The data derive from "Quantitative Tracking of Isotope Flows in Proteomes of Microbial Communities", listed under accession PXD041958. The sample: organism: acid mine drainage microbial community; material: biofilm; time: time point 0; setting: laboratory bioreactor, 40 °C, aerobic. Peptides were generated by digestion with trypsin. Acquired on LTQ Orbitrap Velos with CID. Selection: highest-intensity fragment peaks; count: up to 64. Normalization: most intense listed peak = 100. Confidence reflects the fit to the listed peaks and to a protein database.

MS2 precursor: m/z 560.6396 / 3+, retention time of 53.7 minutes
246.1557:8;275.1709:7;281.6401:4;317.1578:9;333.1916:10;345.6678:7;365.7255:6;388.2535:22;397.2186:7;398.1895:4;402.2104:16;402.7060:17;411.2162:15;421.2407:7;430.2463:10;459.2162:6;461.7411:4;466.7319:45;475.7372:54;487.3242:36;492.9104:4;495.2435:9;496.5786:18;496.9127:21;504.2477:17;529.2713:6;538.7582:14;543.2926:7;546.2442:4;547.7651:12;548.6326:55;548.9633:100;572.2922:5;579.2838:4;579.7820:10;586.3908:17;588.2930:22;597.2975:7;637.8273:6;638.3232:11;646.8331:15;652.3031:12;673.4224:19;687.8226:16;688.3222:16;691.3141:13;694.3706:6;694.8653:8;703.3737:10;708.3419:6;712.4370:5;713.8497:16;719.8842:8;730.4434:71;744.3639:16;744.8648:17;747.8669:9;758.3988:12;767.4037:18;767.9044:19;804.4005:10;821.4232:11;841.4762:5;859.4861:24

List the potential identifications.
QISHNAGLEGSVVLQK (high, 99%)

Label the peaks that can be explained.
y2 = 275.1709, b5-H2O^2 = 281.6401, b6-H2O^2 = 317.1578, b7-H2O^2 = 345.6678, y7^2 = 365.7255, y3 = 388.2535, b8-H2O^2 = 402.2104, b8-NH3^2 = 402.7060, b8^2 = 411.2162, y8-H2O^2 = 421.2407, y8^2 = 430.2463, b9-H2O^2 = 466.7319, b9^2 = 475.7372, y4 = 487.3242, b10-H2O^2 = 495.2435, b10^2 = 504.2477, b11-H2O^2 = 538.7582, b11^2 = 547.7651, y5 = 586.3908, b12-H2O^2 = 588.2930, b12^2 = 597.2975, b13-H2O^2 = 637.8273, b13-NH3^2 = 638.3232, b13^2 = 646.8331, y6 = 673.4224, b7-NH3 = 691.3141, b14-H2O^2 = 694.3706, b14-NH3^2 = 694.8653, b14^2 = 703.3737, b7 = 708.3419, y7-H2O = 712.4370, y14^2 = 719.8842, y7 = 730.4434, b15-H2O^2 = 758.3988, b15^2 = 767.4037, b15^2 13C = 767.9044, b8-NH3 = 804.4005, b8 = 821.4232, y8-H2O = 841.4762, y8 = 859.4861

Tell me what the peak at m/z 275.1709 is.
Peak at m/z 275.1709, assigned y2: the last 2 residues (QK), charge 1+.

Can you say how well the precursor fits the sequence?
The error is -1.9 ppm relative to the theoretical m/z of 560.6407.

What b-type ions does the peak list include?
b7, b8, b9, b10, b11, b12, b13, b14 and b15.